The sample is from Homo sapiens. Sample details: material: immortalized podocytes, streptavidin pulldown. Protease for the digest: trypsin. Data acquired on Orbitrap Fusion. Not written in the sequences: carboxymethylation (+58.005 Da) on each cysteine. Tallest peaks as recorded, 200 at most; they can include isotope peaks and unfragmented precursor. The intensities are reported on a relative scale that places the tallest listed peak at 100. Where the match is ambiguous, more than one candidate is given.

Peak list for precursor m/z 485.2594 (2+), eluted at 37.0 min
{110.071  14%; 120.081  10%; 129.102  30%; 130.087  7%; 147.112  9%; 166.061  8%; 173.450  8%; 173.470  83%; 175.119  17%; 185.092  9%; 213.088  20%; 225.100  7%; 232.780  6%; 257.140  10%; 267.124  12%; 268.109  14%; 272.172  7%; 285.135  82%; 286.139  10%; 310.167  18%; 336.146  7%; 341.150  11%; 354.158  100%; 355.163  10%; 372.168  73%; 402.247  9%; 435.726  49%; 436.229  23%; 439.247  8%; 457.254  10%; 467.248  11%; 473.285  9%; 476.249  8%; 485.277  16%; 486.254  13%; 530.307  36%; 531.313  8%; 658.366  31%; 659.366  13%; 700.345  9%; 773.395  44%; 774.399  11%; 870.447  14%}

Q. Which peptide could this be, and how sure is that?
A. VPDQGAAGVR [near certain]

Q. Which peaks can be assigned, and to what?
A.
435.726  y9++
773.395  y8
530.307  y6
658.366  y7
436.229  y9++ 13C
175.119  y1
870.447  y9
659.366  y7 13C
774.399  y8 13C
341.150  int(PDQ)
473.285  y5
402.247  y4
531.313  y6 13C

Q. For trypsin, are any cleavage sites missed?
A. Zero.